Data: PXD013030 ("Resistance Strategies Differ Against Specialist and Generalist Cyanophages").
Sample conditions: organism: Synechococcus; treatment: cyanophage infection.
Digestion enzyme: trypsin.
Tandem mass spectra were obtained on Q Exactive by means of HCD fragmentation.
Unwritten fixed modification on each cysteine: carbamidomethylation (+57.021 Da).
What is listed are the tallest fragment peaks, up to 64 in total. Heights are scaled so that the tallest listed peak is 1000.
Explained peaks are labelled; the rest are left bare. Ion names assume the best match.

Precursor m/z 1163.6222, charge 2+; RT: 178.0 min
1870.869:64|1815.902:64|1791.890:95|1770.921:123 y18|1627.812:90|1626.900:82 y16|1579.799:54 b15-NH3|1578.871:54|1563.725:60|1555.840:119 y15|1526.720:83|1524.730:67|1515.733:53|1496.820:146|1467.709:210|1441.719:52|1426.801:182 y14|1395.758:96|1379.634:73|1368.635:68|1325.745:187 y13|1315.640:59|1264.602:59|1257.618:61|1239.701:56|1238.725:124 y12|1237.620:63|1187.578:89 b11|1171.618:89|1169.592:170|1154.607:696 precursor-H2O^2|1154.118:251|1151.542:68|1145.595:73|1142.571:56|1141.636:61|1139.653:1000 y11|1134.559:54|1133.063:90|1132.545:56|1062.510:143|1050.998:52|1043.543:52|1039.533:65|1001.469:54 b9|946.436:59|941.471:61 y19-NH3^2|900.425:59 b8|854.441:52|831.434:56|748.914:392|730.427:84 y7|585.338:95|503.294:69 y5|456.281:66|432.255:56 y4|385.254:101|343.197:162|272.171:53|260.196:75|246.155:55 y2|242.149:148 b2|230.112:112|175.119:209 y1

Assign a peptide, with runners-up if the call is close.
1. LQWQGSAETSVPAQINLASVAR (prob. 0.90)

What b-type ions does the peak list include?
b2, b8, b9 and b11.

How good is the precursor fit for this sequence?
+9.5 ppm, based on a calculated m/z of 1163.6111.

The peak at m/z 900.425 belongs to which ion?
The peak at m/z 900.425 is b8: the first 8 residues (LQWQGSAE), charge 1+.